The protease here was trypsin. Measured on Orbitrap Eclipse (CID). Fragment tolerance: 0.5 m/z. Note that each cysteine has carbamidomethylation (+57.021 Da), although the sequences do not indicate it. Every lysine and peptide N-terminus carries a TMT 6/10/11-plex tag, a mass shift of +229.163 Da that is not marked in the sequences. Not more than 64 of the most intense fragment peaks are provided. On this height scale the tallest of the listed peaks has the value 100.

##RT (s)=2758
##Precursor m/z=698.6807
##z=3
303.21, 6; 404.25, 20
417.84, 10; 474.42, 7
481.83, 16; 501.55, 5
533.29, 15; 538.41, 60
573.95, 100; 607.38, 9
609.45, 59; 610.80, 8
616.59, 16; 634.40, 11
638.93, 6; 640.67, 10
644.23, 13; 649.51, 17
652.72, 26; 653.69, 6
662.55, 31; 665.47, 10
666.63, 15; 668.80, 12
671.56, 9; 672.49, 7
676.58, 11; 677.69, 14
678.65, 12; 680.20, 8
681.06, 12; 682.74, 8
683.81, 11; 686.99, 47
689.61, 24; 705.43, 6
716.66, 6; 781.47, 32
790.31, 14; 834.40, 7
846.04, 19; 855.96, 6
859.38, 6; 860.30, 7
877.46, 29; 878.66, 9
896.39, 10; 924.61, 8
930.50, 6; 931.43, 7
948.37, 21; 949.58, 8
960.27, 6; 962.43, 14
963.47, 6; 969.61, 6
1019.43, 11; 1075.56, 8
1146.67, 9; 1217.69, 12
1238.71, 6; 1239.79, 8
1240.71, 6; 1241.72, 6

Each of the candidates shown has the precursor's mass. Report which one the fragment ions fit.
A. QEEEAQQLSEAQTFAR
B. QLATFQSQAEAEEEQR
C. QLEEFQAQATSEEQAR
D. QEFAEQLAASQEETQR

Option D: QEFAEQLAASQEETQR. Matched ions (b and y): 1 for A, 3 for B, 4 for C and 16 for D.

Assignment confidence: near certain, 99%
Peaks accounted for:
303.21,y2
404.25,y3
417.84,b5++
533.29,y4
538.41,b7++
573.95,b8++
609.45,b9++
634.40,b3
644.23,y5-H2O or b10-H2O++
652.72,b10++
662.55,y5
705.43,b4
781.47,b12++
790.31,y6
834.40,b5
846.04,b13++
859.38,y7-H2O
877.46,y7
878.66,y7 13C
896.39,b14++
930.50,y8-H2O
931.43,y8-NH3
948.37,y8
962.43,b6
963.47,b6 13C
1019.43,y9
1075.56,b7
1146.67,b8
1217.69,b9